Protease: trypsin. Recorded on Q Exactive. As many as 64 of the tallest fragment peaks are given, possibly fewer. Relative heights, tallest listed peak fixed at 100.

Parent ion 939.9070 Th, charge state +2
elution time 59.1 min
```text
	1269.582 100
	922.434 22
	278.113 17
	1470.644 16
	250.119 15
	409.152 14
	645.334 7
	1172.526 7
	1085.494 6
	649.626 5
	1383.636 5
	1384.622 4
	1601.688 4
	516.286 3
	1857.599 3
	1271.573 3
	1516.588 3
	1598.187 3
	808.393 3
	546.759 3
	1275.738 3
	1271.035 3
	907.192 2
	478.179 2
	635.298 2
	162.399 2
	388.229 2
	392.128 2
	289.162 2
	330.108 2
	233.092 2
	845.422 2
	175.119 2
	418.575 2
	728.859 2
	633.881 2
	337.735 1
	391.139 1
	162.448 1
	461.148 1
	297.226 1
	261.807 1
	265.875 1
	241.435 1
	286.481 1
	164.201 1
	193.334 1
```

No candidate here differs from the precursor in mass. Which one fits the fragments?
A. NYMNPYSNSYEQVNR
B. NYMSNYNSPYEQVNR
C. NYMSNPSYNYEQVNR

Choice C (NYMSNPSYNYEQVNR). Ion types: b and y; matched: 10 for A, 13 for B and 16 for C.

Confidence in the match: 99%
Interpreted peaks:
- 1269.582: y10
- 922.434: y7
- 278.113: b2
- 1470.644: y12
- 250.119: a2
- 409.152: b3
- 645.334: y5
- 1172.526: y9
- 1085.494: y8
- 1383.636: y11
- 1601.688: y13
- 516.286: y4
- 808.393: y6
- 478.179: b4-H2O
- 635.298: y10(2+)
- 388.229: y3
- 392.128: b3-NH3
- 289.162: y2
- 175.119: y1
- 391.139: b3-H2O